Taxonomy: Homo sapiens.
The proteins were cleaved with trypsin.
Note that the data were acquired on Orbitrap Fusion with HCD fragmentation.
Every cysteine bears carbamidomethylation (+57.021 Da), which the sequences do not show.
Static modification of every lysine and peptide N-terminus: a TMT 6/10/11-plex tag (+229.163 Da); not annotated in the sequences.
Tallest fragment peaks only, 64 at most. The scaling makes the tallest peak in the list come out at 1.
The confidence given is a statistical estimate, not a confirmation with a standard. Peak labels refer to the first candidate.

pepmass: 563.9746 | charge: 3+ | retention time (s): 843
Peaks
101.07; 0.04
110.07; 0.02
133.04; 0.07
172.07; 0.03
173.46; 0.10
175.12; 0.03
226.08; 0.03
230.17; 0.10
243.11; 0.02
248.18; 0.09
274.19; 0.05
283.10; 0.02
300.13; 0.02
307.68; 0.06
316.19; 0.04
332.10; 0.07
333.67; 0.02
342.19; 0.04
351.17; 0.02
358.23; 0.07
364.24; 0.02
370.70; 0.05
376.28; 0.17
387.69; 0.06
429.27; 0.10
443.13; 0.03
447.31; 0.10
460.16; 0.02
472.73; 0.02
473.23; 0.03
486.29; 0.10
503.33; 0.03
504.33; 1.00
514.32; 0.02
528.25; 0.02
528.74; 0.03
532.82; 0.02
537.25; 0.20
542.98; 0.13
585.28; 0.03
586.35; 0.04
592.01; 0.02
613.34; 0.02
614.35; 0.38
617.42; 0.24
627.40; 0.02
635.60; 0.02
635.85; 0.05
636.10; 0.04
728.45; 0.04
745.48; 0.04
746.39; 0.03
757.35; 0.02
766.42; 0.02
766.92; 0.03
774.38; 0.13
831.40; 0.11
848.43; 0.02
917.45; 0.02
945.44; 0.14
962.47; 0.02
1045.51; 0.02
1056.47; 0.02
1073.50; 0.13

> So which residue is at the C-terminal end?
It is lysine (K).

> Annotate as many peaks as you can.
- 376.28: y1
- 447.31: y2
- 504.33: y3
- 617.42: y4
- 745.48: y5
- 358.23: b1
- 429.27: b2
- 486.29: b3
- 614.35: b4
- 774.38: b5
- 831.40: b6
- 945.44: b7
- 1073.50: b8
- 728.45: y5-NH3
- 757.35: b5-NH3
- 1056.47: b8-NH3
- 586.35: a4
- 746.39: a5
- 917.45: a7
- 172.07: internal GN
- 243.11: internal NQ
- 300.13: internal GNQ
- 332.10: internal CGN
- 460.16: internal QCGN
- 101.07: imm(Q)
- 133.04: imm(C(cam))
- 230.17: intact tag

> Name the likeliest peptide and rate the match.
  QAGQCGNQIGAK, probability 0.99

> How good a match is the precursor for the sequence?
Using the theoretical m/z of 563.9751, one obtains an error of -0.8 ppm.

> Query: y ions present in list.
y1, y2, y3, y4 and y5.

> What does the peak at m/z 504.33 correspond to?
Peak m/z 504.33 -> y3: the last 3 residues (GAK), charge 1+.